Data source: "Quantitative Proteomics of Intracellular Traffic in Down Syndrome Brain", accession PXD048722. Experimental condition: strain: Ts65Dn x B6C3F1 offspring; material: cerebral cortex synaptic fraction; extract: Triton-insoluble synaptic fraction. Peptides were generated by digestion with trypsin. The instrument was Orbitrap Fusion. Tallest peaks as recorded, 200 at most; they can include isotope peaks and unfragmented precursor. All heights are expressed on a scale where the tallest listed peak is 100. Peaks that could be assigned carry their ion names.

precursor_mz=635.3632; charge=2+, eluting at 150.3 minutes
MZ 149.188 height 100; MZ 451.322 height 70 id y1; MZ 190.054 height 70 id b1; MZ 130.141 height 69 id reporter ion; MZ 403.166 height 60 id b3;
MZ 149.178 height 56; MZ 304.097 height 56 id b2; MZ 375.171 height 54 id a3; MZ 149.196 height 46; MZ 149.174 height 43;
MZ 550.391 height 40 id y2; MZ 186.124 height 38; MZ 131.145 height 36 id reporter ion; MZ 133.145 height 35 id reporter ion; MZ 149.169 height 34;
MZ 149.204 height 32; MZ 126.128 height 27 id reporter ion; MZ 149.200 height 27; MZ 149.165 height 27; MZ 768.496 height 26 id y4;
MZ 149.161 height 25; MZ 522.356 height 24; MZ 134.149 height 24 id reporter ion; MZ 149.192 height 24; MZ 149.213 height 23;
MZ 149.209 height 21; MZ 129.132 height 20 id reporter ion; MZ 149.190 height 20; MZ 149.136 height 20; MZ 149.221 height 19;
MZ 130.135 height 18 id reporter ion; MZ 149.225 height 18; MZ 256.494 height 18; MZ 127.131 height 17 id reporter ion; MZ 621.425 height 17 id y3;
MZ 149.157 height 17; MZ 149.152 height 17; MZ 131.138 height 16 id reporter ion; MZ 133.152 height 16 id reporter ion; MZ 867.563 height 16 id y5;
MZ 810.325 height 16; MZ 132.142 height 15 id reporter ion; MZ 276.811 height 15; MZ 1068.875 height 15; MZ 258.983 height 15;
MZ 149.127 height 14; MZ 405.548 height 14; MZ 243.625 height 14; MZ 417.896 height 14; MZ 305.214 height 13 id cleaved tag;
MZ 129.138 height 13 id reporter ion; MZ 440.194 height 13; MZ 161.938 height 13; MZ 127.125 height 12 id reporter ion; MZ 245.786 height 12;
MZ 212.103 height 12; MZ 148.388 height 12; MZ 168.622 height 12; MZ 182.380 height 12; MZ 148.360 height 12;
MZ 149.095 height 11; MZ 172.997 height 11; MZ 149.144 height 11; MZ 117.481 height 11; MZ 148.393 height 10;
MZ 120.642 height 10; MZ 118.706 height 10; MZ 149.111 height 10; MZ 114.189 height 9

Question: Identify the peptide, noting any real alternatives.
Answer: (ac)-M(ox)NVVFAVK(tmtpro)
Match probability: 99%

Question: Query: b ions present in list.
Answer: b1, b2 and b3.